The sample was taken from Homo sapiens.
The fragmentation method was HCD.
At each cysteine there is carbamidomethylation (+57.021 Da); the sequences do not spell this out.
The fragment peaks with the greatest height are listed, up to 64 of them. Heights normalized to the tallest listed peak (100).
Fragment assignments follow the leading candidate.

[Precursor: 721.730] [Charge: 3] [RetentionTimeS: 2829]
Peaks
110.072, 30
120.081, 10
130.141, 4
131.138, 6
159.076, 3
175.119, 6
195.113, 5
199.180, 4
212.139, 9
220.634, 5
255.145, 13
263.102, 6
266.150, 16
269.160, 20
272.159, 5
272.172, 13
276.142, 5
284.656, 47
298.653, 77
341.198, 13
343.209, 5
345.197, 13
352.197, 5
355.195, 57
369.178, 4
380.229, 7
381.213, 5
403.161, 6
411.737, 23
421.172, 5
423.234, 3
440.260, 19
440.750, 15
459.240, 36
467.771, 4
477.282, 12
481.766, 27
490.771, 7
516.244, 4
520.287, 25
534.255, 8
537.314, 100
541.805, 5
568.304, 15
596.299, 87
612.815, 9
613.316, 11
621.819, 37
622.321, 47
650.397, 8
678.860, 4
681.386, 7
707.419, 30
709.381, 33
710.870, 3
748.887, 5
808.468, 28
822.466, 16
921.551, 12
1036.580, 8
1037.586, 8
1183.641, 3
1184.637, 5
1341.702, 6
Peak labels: [(175.119, "y1 +R"), (272.172, "y2 +P"), (343.209, "y3 +A"), (440.260, "y4 +P"), (220.634, "y4++"), (537.314, "y5 +P"), (269.160, "y5++"), (650.397, "y6 +I"), (707.419, "y7 +G"), (808.468, "y8 +T"), (921.551, "y9 +L"), (1036.580, "y10 +D"), (1183.641, "y11 +F"), (255.145, "y2-NH3"), (423.234, "y4-NH3"), (520.287, "y5-NH3"), (212.139, "b2-H2O"), (266.150, "int(PPA)"), (272.159, "int(LGT)"), (421.172, "int(GTFD)"), (110.072, "imm H"), (120.081, "imm F"), (1037.586, "y10 isotope")]
Candidate peptides:
1) TKDNHLLGTFDLTGIPPAPR (prob. 0.90)
Modifications: none | Molecular formula: C97H155N27O29 | Calculated mass: 2162.1484 Da | Protein: Endoplasmic reticulum chaperone BiP (HSPA5, P11021) | Protein positions: 473-492 | Residues whose order the peaks leave open: T1-T9